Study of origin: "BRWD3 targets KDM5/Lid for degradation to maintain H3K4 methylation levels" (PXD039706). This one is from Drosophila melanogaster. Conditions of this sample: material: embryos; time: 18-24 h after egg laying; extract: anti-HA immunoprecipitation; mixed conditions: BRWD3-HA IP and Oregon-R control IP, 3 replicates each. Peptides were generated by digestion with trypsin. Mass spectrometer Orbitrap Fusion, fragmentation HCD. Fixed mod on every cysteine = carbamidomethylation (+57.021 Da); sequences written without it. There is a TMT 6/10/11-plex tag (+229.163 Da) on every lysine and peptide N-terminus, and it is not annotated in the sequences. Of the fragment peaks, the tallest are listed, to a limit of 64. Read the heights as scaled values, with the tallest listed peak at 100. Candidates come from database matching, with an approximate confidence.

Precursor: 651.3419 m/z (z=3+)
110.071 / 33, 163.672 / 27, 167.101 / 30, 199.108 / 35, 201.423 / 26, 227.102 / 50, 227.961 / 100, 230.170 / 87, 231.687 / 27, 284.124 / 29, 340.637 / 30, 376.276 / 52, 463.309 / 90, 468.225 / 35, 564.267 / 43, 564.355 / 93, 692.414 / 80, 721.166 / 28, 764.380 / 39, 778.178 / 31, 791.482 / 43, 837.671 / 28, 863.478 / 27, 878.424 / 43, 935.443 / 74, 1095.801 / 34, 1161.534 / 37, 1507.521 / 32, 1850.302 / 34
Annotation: [(376.276, "y1"), (463.309, "y2"), (564.355, "y3"), (692.414, "y4"), (791.482, "y5"), (564.267, "b3"), (764.380, "b5"), (878.424, "b6"), (935.443, "b7"), (1161.534, "b9"), (199.108, "internal PE-CO"), (227.102, "internal PE"), (284.124, "internal GPE"), (230.170, "intact tag")]
ID: SSCLSNGPEVQTSK 99%
Precursor mass error: -2.4 ppm
Intensity explained: 60%
Bonds covered: 9 of 13
Protein's organism: Drosophila melanogaster
Observed mass: 1951.004 Da
Peptide ends: one end was not made by the enzyme